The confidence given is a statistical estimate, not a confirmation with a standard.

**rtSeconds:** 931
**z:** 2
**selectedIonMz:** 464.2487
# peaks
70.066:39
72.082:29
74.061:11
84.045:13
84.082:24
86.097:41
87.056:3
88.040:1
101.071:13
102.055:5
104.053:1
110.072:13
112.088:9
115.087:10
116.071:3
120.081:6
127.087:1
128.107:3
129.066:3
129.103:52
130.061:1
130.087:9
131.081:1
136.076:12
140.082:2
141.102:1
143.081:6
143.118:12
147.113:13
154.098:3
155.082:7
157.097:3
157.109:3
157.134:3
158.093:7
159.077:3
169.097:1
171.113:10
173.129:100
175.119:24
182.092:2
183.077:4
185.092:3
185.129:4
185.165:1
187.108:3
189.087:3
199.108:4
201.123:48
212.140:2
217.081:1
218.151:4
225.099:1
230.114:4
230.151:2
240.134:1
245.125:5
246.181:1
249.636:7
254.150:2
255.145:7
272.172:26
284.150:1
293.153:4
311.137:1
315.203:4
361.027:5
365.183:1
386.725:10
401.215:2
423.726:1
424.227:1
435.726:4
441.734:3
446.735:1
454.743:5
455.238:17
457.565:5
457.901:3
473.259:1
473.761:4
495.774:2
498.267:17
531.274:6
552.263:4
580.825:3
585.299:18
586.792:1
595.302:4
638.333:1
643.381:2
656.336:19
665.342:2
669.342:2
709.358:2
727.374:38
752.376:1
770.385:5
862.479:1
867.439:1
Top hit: SLAASPEPR - 0.99
Formula: C39H66N12O14
Share of listed intensity explained: 53%
Taxon: Myxococcus xanthus
Observed mass: 926.483 Da
Stretches of unproven order: S1-L2
Peaks accounted for: 70.07 is imm(P) | 84.05 is imm(E-H2O) | 86.10 is imm(L/I) | 102.06 is imm(E) | 112.09 is imm(R-NH3) | 115.09 is int. AA-CO | 131.08 is int. AS-CO | 143.08 is int. AA | 157.10 is int. SP-CO | 157.11 is y1-H2O | 157.13 is int. LA-CO | 158.09 is y1-NH3 | 159.08 is int. AS | 173.13 is a2 | 175.12 is y1 | 185.09 is int. SP | 185.13 is int. LA | 201.12 is b2 | 230.11 is int. AAS | 249.64 is y4++ | 254.15 is b3-H2O | 255.15 is y2-NH3 | 272.17 is y2 | 284.15 is y5-H2O++ | 293.15 is y5++ | 401.22 is y3 | 498.27 is y4 | 585.30 is y5 | 709.36 is y7-H2O | 727.37 is y7

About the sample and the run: The sample originates from Myxococcus xanthus DK 1622. Experimental condition: strain: DK1622 derivative. Proteins were cut into peptides with trypsin. What were the spectra measured on? Q Exactive.